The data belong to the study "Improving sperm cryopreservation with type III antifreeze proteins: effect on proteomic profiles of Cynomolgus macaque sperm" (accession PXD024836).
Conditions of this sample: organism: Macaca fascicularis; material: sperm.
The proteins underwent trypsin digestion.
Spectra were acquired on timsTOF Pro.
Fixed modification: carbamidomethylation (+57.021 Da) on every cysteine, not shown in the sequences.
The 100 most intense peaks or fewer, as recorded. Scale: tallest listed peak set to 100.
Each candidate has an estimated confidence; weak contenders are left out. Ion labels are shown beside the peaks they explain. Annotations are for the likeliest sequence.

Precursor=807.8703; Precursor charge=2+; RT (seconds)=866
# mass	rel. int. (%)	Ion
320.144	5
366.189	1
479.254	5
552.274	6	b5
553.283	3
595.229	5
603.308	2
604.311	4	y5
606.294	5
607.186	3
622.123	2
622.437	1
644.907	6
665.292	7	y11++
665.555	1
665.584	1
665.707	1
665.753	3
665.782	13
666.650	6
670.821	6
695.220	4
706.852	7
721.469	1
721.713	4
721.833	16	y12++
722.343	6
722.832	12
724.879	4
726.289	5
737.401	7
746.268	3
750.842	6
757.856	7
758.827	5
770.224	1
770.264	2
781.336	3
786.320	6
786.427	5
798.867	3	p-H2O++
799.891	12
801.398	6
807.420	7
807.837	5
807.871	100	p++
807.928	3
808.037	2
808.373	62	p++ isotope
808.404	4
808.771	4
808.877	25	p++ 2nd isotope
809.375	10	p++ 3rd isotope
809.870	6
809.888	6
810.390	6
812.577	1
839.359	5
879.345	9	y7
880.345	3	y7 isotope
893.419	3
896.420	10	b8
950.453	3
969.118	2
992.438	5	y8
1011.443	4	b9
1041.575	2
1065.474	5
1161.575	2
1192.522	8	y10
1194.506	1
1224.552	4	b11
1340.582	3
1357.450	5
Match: TAIHEALCDNVDTR
P(correct): 99%
PTMs: only the fixed ones
Theoretical neutral mass: 1613.7468 Da
Mass error: -12.8 ppm
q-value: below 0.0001
Measured neutral mass: 1613.726 Da
Residues the ladder does not order: T1-A2, N10-V11, D12-R14